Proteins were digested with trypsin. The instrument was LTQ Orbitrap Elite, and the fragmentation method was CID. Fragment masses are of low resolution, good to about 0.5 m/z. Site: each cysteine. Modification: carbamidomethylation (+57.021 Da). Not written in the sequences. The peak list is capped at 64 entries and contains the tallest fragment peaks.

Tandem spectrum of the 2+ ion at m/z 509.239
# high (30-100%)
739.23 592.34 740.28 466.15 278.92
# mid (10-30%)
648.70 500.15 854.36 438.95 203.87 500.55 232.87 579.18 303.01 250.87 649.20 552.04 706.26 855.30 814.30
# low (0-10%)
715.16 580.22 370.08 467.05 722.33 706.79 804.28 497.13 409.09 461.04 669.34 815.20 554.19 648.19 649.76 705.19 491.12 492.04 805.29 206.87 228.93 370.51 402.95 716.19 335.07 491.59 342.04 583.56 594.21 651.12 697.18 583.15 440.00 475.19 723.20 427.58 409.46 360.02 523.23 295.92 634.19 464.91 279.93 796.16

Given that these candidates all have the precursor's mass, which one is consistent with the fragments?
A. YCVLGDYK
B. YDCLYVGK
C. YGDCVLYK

Candidate B, YDCLYVGK. b and y ions with a match: 2 for A, 13 for B and 3 for C.

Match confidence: confident, 99%
Assignments: 203.87 -> y2, 250.87 -> a2, 278.92 -> b2, 303.01 -> y3, 370.08 -> y6^2+, 438.95 -> b3, 440.00 -> b3 13C, 466.15 -> y4, 467.05 -> y4 13C, 500.15 -> precursor-H2O^2+, 552.04 -> b4, 579.18 -> y5, 580.22 -> y5 13C, 697.18 -> b5-H2O, 715.16 -> b5, 716.19 -> b5 13C, 739.23 -> y6, 740.28 -> y6 13C, 796.16 -> b6-H2O, 814.30 -> b6, 815.20 -> b6 13C, 854.36 -> y7, 855.30 -> y7 13C